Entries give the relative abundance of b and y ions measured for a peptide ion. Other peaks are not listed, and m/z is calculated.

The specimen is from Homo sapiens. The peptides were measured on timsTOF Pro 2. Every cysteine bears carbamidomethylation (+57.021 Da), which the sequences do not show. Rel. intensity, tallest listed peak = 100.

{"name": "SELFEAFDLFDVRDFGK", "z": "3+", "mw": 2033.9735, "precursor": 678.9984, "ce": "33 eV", "mz_values": [217.082, 330.166, 351.203, 548.793, 679.841, 715.359, 721.399, 779.880, 836.426, 853.415, 909.957, 939.409, 983.495, 1096.579, 1211.605, 1358.674, 1429.711, 1558.754], "intensity_values": [71, 80, 64, 49, 100, 91, 36, 97, 52, 74, 62, 38, 22, 55, 31, 25, 62, 37], "ann": ["b2", "b3", "y3", "y9++", "y11++", "y12++", "y6", "y13++", "y7", "y14++", "y15++", "b8", "y8", "y9", "y10", "y11", "y12", "y13"]}

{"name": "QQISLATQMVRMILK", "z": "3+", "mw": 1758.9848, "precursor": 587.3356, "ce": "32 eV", "mz_values": [257.124, 260.197, 445.769, 504.321, 509.799, 560.323, 595.841, 652.383, 660.423, 694.363, 695.899, 742.409, 752.441, 759.491, 807.447, 890.531, 1018.590, 1119.638, 1190.675], "intensity_values": [59, 87, 82, 58, 62, 55, 84, 100, 35, 58, 92, 6, 47, 39, 50, 37, 58, 59, 68], "ann": ["b2", "y2", "y7++", "y4", "y8++", "y9++", "y10++", "y11++", "y5", "b12++", "y12++", "b7", "y13++", "y6", "b14++", "y7", "y8", "y9", "y10"]}

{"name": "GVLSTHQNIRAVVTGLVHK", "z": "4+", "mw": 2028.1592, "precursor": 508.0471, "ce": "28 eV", "mz_values": [270.181, 277.176, 284.172, 383.240, 540.338, 553.346, 553.807, 589.325, 595.320, 638.860, 653.901, 654.393, 688.394, 717.931, 738.918, 753.462, 767.428, 786.460, 923.567], "intensity_values": [22, 37, 94, 67, 11, 65, 47, 89, 6, 97, 60, 77, 100, 72, 58, 48, 43, 37, 36], "ann": ["b3", "y5++", "y2", "y3", "y10++", "y5", "b10++", "b11++", "b6", "b12++", "y12++", "y6", "b13++", "y13++", "b14++", "y7", "b15++", "y14++", "y9"]}

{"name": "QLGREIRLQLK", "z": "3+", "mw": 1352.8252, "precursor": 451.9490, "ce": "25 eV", "mz_values": [242.150, 385.766, 450.287, 501.340, 547.825, 584.315, 604.367, 613.391, 697.399], "intensity_values": [90, 68, 14, 28, 70, 57, 76, 100, 64], "ann": ["b2", "y6++", "y7++", "y4", "b9++", "b5", "b10++", "y10++", "b6"]}

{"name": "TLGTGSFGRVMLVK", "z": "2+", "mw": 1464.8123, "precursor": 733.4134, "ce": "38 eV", "mz_values": [246.181, 272.160, 359.265, 373.208, 490.306, 589.374, 664.330, 745.475, 802.497, 949.565, 976.521, 1036.597, 1093.619, 1107.562, 1194.666, 1220.646, 1251.688, 1319.714], "intensity_values": [55, 13, 66, 52, 100, 63, 50, 41, 42, 60, 42, 22, 100, 67, 45, 39, 75, 41], "ann": ["y2", "b3", "y3", "b4", "y4", "y5", "b7", "y6", "y7", "y8", "b10", "y9", "y10", "b11", "y11", "b12", "y12", "b13"]}

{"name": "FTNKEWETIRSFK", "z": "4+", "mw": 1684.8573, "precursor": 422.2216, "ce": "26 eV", "mz_values": [491.261, 533.788, 598.309, 662.356, 751.446, 770.383, 880.489, 1066.568], "intensity_values": [75, 100, 89, 97, 42, 74, 51, 49], "ann": ["b4", "y8++", "y9++", "y10++", "y6", "b12++", "y7", "y8"]}

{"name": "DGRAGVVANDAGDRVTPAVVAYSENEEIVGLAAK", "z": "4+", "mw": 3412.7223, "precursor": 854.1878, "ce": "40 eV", "mz_values": [289.187, 459.293, 478.233, 558.361, 630.328, 655.352, 671.445, 777.885, 800.488, 861.930, 911.464, 929.530, 960.998, 996.516, 1043.573, 1078.048, 1172.616, 1422.711], "intensity_values": [57, 54, 100, 57, 80, 51, 39, 30, 47, 68, 40, 43, 39, 88, 43, 15, 29, 22], "ann": ["y3", "y5", "b10++", "y6", "y12++", "b7", "y7", "b16++", "y8", "b18++", "b19++", "y9", "b20++", "b21++", "y10", "b22++", "y11", "y13"]}

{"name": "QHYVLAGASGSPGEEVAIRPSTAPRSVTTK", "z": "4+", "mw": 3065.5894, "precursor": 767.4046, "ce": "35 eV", "mz_values": [266.125, 429.188, 464.238, 536.265, 769.399, 840.436, 984.490, 998.545, 1070.572, 1071.522, 1114.088], "intensity_values": [98, 63, 81, 61, 52, 56, 51, 22, 79, 26, 100], "ann": ["b2", "b3", "b9++", "b11++", "b7", "b8", "b10", "y19++", "y21++", "b11", "y22++"]}

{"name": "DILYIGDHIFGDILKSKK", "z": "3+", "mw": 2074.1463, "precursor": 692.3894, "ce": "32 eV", "mz_values": [229.118, 342.202, 362.240, 490.335, 505.266, 603.419, 618.350, 643.385, 700.898, 729.409, 785.951, 867.483, 888.551, 924.025, 965.028, 980.567, 1035.620, 1148.704, 1244.631, 1585.826], "intensity_values": [49, 34, 18, 47, 25, 20, 24, 27, 27, 96, 62, 100, 17, 41, 26, 14, 20, 24, 13, 28], "ann": ["b2", "b3", "y3", "y4", "b4", "y5", "b5", "y11++", "y12++", "y13++", "y14++", "y15++", "y8", "y16++", "b17++", "y17++", "y9", "y10", "b11", "b14"]}